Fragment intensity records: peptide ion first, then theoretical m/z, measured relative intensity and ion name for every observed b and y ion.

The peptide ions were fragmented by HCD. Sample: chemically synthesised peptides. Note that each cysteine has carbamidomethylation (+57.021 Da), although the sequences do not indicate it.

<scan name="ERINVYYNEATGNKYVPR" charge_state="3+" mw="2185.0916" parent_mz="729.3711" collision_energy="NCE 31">
<msms>
  <ion mz="175.119" intensity="15" ion="y(1)"/>
  <ion mz="186.124" intensity="1" ion="y(3)^2+"/>
  <ion mz="257.143" intensity="1" ion="b(4)^2+"/>
  <ion mz="272.172" intensity="72" ion="y(2)"/>
  <ion mz="286.151" intensity="8" ion="b(2)"/>
  <ion mz="306.677" intensity="5" ion="b(5)^2+"/>
  <ion mz="331.703" intensity="8" ion="y(5)^2+"/>
  <ion mz="371.240" intensity="38" ion="y(3)"/>
  <ion mz="388.208" intensity="9" ion="b(6)^2+"/>
  <ion mz="388.724" intensity="11" ion="y(6)^2+"/>
  <ion mz="399.235" intensity="3" ion="b(3)"/>
  <ion mz="417.235" intensity="20" ion="y(7)^2+"/>
  <ion mz="467.759" intensity="40" ion="y(8)^2+"/>
  <ion mz="469.740" intensity="12" ion="b(7)^2+"/>
  <ion mz="503.277" intensity="38" ion="y(9)^2+"/>
  <ion mz="513.278" intensity="19" ion="b(4)"/>
  <ion mz="526.762" intensity="13" ion="b(8)^2+"/>
  <ion mz="534.303" intensity="83" ion="y(4)"/>
  <ion mz="567.799" intensity="12" ion="y(10)^2+"/>
  <ion mz="591.283" intensity="40" ion="b(9)^2+"/>
  <ion mz="612.346" intensity="86" ion="b(5)"/>
  <ion mz="624.820" intensity="15" ion="y(11)^2+"/>
  <ion mz="626.801" intensity="3" ion="b(10)^2+"/>
  <ion mz="662.398" intensity="23" ion="y(5)"/>
  <ion mz="677.325" intensity="4" ion="b(11)^2+"/>
  <ion mz="706.352" intensity="13" ion="y(12)^2+"/>
  <ion mz="762.857" intensity="1" ion="b(13)^2+"/>
  <ion mz="775.410" intensity="100" ion="b(6)"/>
  <ion mz="787.884" intensity="10" ion="y(13)^2+"/>
  <ion mz="833.463" intensity="70" ion="y(7)"/>
  <ion mz="837.418" intensity="2" ion="y(14)^2+"/>
  <ion mz="894.439" intensity="6" ion="y(15)^2+"/>
  <ion mz="908.437" intensity="7" ion="b(15)^2+"/>
  <ion mz="934.510" intensity="77" ion="y(8)"/>
  <ion mz="938.473" intensity="48" ion="b(7)"/>
  <ion mz="950.981" intensity="3" ion="y(16)^2+"/>
  <ion mz="957.971" intensity="6" ion="b(16)^2+"/>
  <ion mz="1005.548" intensity="42" ion="y(9)"/>
  <ion mz="1052.516" intensity="31" ion="b(8)"/>
  <ion mz="1134.590" intensity="13" ion="y(10)"/>
  <ion mz="1181.559" intensity="28" ion="b(9)"/>
  <ion mz="1248.633" intensity="13" ion="y(11)"/>
  <ion mz="1252.596" intensity="16" ion="b(10)"/>
  <ion mz="1353.643" intensity="5" ion="b(11)"/>
  <ion mz="1410.665" intensity="2" ion="b(12)"/>
  <ion mz="1411.696" intensity="6" ion="y(12)"/>
  <ion mz="1524.708" intensity="3" ion="b(13)"/>
</msms>
</scan>

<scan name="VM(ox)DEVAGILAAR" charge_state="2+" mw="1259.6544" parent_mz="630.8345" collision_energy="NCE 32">
<msms>
  <ion mz="175.119" intensity="10" ion="y(1)"/>
  <ion mz="246.156" intensity="6" ion="y(2)"/>
  <ion mz="247.111" intensity="32" ion="b(2)"/>
  <ion mz="317.193" intensity="11" ion="y(3)"/>
  <ion mz="362.138" intensity="21" ion="b(3)"/>
  <ion mz="385.748" intensity="1" ion="y(8)^2+"/>
  <ion mz="430.277" intensity="20" ion="y(4)"/>
  <ion mz="491.181" intensity="31" ion="b(4)"/>
  <ion mz="543.361" intensity="6" ion="y(5)"/>
  <ion mz="581.300" intensity="2" ion="y(11)^2+"/>
  <ion mz="590.249" intensity="3" ion="b(5)"/>
  <ion mz="600.383" intensity="56" ion="y(6)"/>
  <ion mz="661.286" intensity="1" ion="b(6)"/>
  <ion mz="671.420" intensity="100" ion="y(7)"/>
  <ion mz="718.308" intensity="1" ion="b(7)"/>
  <ion mz="770.488" intensity="47" ion="y(8)"/>
  <ion mz="831.392" intensity="1" ion="b(8)"/>
  <ion mz="899.531" intensity="22" ion="y(9)"/>
  <ion mz="944.476" intensity="1" ion="b(9)"/>
  <ion mz="1014.558" intensity="88" ion="y(10)"/>
  <ion mz="1161.593" intensity="2" ion="y(11)"/>
</msms>
</scan>

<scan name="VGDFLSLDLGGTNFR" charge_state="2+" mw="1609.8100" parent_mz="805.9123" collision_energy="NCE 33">
<msms>
  <ion mz="157.097" intensity="10" ion="b(2)"/>
  <ion mz="175.119" intensity="29" ion="y(1)"/>
  <ion mz="272.124" intensity="41" ion="b(3)"/>
  <ion mz="419.193" intensity="9" ion="b(4)"/>
  <ion mz="594.299" intensity="14" ion="y(5)"/>
  <ion mz="651.321" intensity="38" ion="y(6)"/>
  <ion mz="764.405" intensity="49" ion="y(7)"/>
  <ion mz="879.432" intensity="48" ion="y(8)"/>
  <ion mz="992.516" intensity="40" ion="y(9)"/>
  <ion mz="1079.548" intensity="100" ion="y(10)"/>
  <ion mz="1192.632" intensity="27" ion="y(11)"/>
  <ion mz="1454.727" intensity="8" ion="y(13)"/>
</msms>
</scan>

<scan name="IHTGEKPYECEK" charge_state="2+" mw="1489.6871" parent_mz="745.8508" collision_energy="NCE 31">
<msms>
  <ion mz="147.113" intensity="6" ion="y(1)"/>
  <ion mz="251.150" intensity="100" ion="b(2)"/>
  <ion mz="276.155" intensity="5" ion="y(2)"/>
  <ion mz="352.198" intensity="22" ion="b(3)"/>
  <ion mz="409.219" intensity="2" ion="b(4)"/>
  <ion mz="436.186" intensity="14" ion="y(3)"/>
  <ion mz="538.262" intensity="8" ion="b(5)"/>
  <ion mz="565.229" intensity="6" ion="y(4)"/>
  <ion mz="570.255" intensity="1" ion="y(9)^2+"/>
  <ion mz="608.277" intensity="1" ion="b(10)^2+"/>
  <ion mz="620.779" intensity="20" ion="y(10)^2+"/>
  <ion mz="666.357" intensity="9" ion="b(6)"/>
  <ion mz="672.798" intensity="6" ion="b(11)^2+"/>
  <ion mz="689.309" intensity="56" ion="y(11)^2+"/>
  <ion mz="825.345" intensity="49" ion="y(6)"/>
  <ion mz="926.473" intensity="1" ion="b(8)"/>
  <ion mz="953.440" intensity="14" ion="y(7)"/>
  <ion mz="1055.516" intensity="5" ion="b(9)"/>
  <ion mz="1082.482" intensity="3" ion="y(8)"/>
  <ion mz="1139.504" intensity="29" ion="y(9)"/>
  <ion mz="1215.546" intensity="2" ion="b(10)"/>
  <ion mz="1240.551" intensity="70" ion="y(10)"/>
  <ion mz="1344.589" intensity="3" ion="b(11)"/>
  <ion mz="1377.610" intensity="1" ion="y(11)"/>
</msms>
</scan>

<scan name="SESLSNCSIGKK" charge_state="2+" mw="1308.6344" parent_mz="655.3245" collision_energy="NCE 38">
<msms>
  <ion mz="147.113" intensity="29" ion="y(1)"/>
  <ion mz="217.082" intensity="100" ion="b(2)"/>
  <ion mz="275.208" intensity="8" ion="y(2)"/>
  <ion mz="304.114" intensity="45" ion="b(3)"/>
  <ion mz="332.229" intensity="48" ion="y(3)"/>
  <ion mz="445.313" intensity="16" ion="y(4)"/>
  <ion mz="532.345" intensity="18" ion="y(5)"/>
  <ion mz="547.287" intensity="5" ion="y(10)^2+"/>
  <ion mz="692.376" intensity="17" ion="y(6)"/>
  <ion mz="806.419" intensity="18" ion="y(7)"/>
  <ion mz="893.451" intensity="77" ion="y(8)"/>
  <ion mz="1006.535" intensity="6" ion="y(9)"/>
  <ion mz="1093.567" intensity="26" ion="y(10)"/>
</msms>
</scan>

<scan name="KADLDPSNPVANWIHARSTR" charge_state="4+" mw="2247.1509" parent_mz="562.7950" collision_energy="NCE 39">
<msms>
  <ion mz="175.119" intensity="29" ion="y(1)"/>
  <ion mz="200.139" intensity="3" ion="b(2)"/>
  <ion mz="276.167" intensity="2" ion="y(2)"/>
  <ion mz="315.166" intensity="4" ion="b(3)"/>
  <ion mz="363.199" intensity="5" ion="y(3)"/>
  <ion mz="364.202" intensity="7" ion="y(6)^2+"/>
  <ion mz="420.744" intensity="6" ion="y(7)^2+"/>
  <ion mz="428.250" intensity="9" ion="b(4)"/>
  <ion mz="469.925" intensity="6" ion="y(12)^3+"/>
  <ion mz="513.783" intensity="8" ion="y(8)^2+"/>
  <ion mz="543.277" intensity="52" ion="b(5)"/>
  <ion mz="570.805" intensity="20" ion="y(9)^2+"/>
  <ion mz="606.323" intensity="100" ion="y(10)^2+"/>
  <ion mz="640.330" intensity="3" ion="b(6)"/>
  <ion mz="655.857" intensity="30" ion="y(11)^2+"/>
  <ion mz="704.384" intensity="62" ion="y(12)^2+"/>
  <ion mz="727.362" intensity="13" ion="b(7)"/>
  <ion mz="761.405" intensity="9" ion="y(13)^2+"/>
  <ion mz="841.405" intensity="22" ion="b(8)"/>
</msms>
</scan>

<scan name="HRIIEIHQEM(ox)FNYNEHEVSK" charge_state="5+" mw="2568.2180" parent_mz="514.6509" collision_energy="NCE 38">
<msms>
  <ion mz="147.113" intensity="28" ion="y(1)"/>
  <ion mz="147.587" intensity="5" ion="b(2)^2+"/>
  <ion mz="234.145" intensity="42" ion="y(2)"/>
  <ion mz="260.671" intensity="3" ion="b(4)^2+"/>
  <ion mz="294.167" intensity="20" ion="b(2)"/>
  <ion mz="300.161" intensity="4" ion="y(5)^2+"/>
  <ion mz="300.512" intensity="5" ion="b(7)^3+"/>
  <ion mz="325.193" intensity="27" ion="b(5)^2+"/>
  <ion mz="333.213" intensity="16" ion="y(3)"/>
  <ion mz="343.198" intensity="25" ion="b(8)^3+"/>
  <ion mz="381.735" intensity="8" ion="b(6)^2+"/>
  <ion mz="386.212" intensity="36" ion="b(9)^3+"/>
  <ion mz="407.251" intensity="4" ion="b(3)"/>
  <ion mz="435.224" intensity="19" ion="b(10)^3+"/>
  <ion mz="450.264" intensity="45" ion="b(7)^2+"/>
  <ion mz="462.256" intensity="17" ion="y(4)"/>
  <ion mz="514.293" intensity="67" ion="b(8)^2+"/>
  <ion mz="520.335" intensity="5" ion="b(4)"/>
  <ion mz="578.815" intensity="45" ion="b(9)^2+"/>
  <ion mz="599.315" intensity="15" ion="y(5)"/>
  <ion mz="649.378" intensity="100" ion="b(5)"/>
  <ion mz="652.332" intensity="33" ion="b(10)^2+"/>
  <ion mz="728.357" intensity="11" ion="y(6)"/>
  <ion mz="762.462" intensity="77" ion="b(6)"/>
  <ion mz="782.888" intensity="4" ion="b(12)^2+"/>
  <ion mz="842.400" intensity="13" ion="y(7)"/>
  <ion mz="899.521" intensity="21" ion="b(7)"/>
  <ion mz="1005.464" intensity="4" ion="y(8)"/>
  <ion mz="1027.580" intensity="5" ion="b(8)"/>
  <ion mz="1119.506" intensity="4" ion="y(9)"/>
</msms>
</scan>

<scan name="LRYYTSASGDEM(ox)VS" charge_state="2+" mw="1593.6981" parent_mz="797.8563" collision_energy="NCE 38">
<msms>
  <ion mz="205.118" intensity="13" ion="y(2)"/>
  <ion mz="270.192" intensity="14" ion="b(2)"/>
  <ion mz="352.154" intensity="5" ion="y(3)"/>
  <ion mz="433.256" intensity="7" ion="b(3)"/>
  <ion mz="596.319" intensity="16" ion="b(4)"/>
  <ion mz="697.367" intensity="16" ion="b(5)"/>
  <ion mz="784.399" intensity="20" ion="b(6)"/>
  <ion mz="855.436" intensity="35" ion="b(7)"/>
  <ion mz="942.468" intensity="24" ion="b(8)"/>
  <ion mz="999.489" intensity="17" ion="b(9)"/>
  <ion mz="1114.516" intensity="100" ion="b(10)"/>
  <ion mz="1243.559" intensity="64" ion="b(11)"/>
  <ion mz="1390.594" intensity="7" ion="b(12)"/>
</msms>
</scan>